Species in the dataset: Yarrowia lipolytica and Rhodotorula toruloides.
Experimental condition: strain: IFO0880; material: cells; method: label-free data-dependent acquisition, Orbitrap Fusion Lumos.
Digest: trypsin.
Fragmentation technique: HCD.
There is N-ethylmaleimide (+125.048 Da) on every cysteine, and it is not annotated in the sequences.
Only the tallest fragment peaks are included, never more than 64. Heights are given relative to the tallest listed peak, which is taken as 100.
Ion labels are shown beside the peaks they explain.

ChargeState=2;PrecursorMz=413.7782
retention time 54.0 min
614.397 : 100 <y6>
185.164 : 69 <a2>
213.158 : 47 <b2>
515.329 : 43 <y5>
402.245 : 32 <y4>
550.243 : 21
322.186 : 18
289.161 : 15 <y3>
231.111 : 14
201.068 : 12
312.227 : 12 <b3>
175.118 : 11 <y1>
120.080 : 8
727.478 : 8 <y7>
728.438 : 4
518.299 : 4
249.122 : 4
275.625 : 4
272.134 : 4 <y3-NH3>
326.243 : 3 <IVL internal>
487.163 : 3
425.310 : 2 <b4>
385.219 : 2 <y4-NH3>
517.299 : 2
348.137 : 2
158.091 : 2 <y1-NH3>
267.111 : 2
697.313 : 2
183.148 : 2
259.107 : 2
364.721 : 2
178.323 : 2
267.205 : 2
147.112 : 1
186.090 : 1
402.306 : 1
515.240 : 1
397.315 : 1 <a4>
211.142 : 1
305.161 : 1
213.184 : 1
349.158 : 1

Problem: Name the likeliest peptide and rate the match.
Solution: VIVLIGGR
Match confidence: 99%
Other possibilities: none close

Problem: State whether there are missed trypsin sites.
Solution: No site was missed.

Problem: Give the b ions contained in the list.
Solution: b2, b3 and b4.

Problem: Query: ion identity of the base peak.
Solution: m/z 614.397: y6, the last 6 residues (VLIGGR), charge 1+.

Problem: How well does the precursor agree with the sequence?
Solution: We calculate m/z 413.7791, so the error is -2.1 ppm.